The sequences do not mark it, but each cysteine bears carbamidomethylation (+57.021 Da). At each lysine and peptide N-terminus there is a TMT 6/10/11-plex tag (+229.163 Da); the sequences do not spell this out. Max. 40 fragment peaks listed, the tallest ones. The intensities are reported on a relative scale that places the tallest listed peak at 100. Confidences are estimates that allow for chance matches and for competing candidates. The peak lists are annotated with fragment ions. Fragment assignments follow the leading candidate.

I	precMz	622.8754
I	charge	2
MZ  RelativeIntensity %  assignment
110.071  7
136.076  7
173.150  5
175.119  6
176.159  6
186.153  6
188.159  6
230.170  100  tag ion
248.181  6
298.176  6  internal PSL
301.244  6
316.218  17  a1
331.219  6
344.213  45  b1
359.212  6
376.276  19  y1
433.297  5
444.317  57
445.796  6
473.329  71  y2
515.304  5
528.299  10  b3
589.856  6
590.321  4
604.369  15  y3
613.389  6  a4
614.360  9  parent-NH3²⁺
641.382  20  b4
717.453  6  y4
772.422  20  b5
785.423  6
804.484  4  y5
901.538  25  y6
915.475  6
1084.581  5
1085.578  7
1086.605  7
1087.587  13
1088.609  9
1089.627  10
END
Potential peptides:
* NPSLMPK (confidence 0.99)
Mods: only the fixed ones | Molecular formula: C50[13C]8H99N11[15N]2O14S | Theoretical neutral mass: 1243.7364 Da | Intensity explained: 64% | Backbone bonds with an ion: 6 of 6 | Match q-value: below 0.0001 | Precursor neutral mass: 1243.736 Da

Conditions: Origin (species): Rattus norvegicus. Recorded for this sample: strain: INS-1E; material: cell lysate; medium: Krebs-Ringer bicarbonate HEPES buffer; multiplexed conditions: high glucose 16.7 mM and low glucose 2.5 mM at 5, 30 and 60 min. Cleavage enzyme: trypsin. Source instrument: LTQ Orbitrap Elite.